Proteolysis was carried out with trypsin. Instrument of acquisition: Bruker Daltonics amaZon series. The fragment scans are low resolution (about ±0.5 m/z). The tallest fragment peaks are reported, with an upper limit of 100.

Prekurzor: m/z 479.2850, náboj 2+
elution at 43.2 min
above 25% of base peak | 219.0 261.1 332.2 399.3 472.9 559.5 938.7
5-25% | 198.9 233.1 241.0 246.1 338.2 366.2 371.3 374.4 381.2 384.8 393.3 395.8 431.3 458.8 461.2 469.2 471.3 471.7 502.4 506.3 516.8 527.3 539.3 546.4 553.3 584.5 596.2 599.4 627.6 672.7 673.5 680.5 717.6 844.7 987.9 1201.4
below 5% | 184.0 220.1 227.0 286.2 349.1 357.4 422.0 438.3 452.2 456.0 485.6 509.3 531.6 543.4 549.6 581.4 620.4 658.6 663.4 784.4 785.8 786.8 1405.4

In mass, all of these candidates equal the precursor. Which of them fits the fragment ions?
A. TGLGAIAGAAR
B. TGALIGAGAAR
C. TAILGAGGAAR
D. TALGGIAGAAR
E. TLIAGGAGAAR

C
For the b and y ions, the match counts are 3 for A, 5 for B, 13 for C, 7 for D and 7 for E.

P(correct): 0.99
Fragment assignments:
mz,ion
246.1,y2+
286.2,b3+
357.4,y4-NH3+
371.3,a4+
374.4,y4+
381.2,b4-H2O+
393.3,y9++
399.3,b4+
431.3,y5+
438.3,b5-H2O+
502.4,y6+
527.3,b6+
559.5,y7+
584.5,b7+
672.7,y8+